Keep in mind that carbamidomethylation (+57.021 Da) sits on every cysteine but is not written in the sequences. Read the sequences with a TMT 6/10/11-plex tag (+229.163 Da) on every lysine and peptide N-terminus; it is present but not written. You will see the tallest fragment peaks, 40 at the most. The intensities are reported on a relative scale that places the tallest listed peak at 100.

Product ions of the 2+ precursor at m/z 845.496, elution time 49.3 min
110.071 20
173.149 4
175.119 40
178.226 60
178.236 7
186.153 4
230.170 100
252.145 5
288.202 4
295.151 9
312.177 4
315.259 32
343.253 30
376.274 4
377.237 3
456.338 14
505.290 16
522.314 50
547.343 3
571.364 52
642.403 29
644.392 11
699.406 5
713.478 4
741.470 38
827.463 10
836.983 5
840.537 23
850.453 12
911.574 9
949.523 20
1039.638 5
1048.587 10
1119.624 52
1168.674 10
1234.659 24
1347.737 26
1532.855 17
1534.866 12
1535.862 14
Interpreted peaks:
m/z 175.119: y1 +R
m/z 312.177: y2 +H
m/z 522.314: y4 +PL
m/z 850.453: y7 +AQE
m/z 949.523: y8 +V
m/z 1048.587: y9 +V
m/z 1119.624: y10 +A
m/z 1234.659: y11 +D
m/z 1347.737: y12 +L
m/z 343.253: b1 +I
m/z 456.338: b2 +L
m/z 571.364: b3 +D
m/z 642.403: b4 +A
m/z 741.470: b5 +V
m/z 840.537: b6 +V
m/z 911.574: b7 +A
m/z 1039.638: b8 +Q
m/z 1168.674: b9 +E
m/z 295.151: y2-NH3
m/z 505.290: y4-NH3
m/z 315.259: a1
m/z 713.478: a5
m/z 836.983: precursor-NH3^2
m/z 110.071: immonium H
m/z 230.170: tag ion
Peptide matches:
1) ILDAVVAQEPLHR [99%]
Elemental formula: C73[13C]4H129N20[15N]O21
Monoisotopic mass: 1688.9776 Da
Explained intensity: 80%
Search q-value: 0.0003
Observed mass: 1688.977 Da

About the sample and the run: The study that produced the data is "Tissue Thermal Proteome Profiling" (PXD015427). Origin (species): Rattus norvegicus. Protease for the digest: trypsin. The instrument in this experiment was Q Exactive; ions were fragmented by HCD.